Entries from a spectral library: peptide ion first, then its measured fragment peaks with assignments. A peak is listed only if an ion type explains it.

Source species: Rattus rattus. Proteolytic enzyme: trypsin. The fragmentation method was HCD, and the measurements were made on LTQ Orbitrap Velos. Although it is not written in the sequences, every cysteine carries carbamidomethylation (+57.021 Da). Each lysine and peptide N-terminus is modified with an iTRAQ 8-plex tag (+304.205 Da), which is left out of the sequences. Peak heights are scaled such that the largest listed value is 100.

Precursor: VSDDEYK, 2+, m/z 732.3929
102.055 (7%) [imm. E] 136.076 (40%) [imm. Y] 305.209 (36%) [whole tag] 376.283 (33%) [a1]
404.279 (100%) [b1] 451.316 (39%) [y1] 463.313 (5%) [a2] 473.300 (11%) [b2-H2O]
491.310 (12%) [b2] 606.338 (35%) [b3] 614.377 (17%) [y2] 703.352 (5%) [b4-H2O]
721.364 (52%) [b4] 725.411 (6%) [y3-H2O] 743.418 (6%) [y3] 822.417 (10%) [a5]
850.406 (23%) [b5] 858.437 (5%) [y4]
Confidence: firm, 99%